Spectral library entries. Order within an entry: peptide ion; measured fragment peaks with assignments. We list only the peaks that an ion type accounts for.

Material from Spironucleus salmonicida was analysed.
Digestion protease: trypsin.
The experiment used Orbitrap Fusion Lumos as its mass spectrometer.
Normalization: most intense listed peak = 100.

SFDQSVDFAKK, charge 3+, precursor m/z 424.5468
120.080 43 immonium F
129.102 42 y1-H2O
147.112 9 y1
207.112 100 a2
235.106 21 b2
275.206 11 y2
302.133 6 internal-SVD
346.243 11 y3
493.311 28 y4
519.267 7 y9++
608.337 34 y5
707.406 8 y6
794.438 48 y7
Reliability: 0.99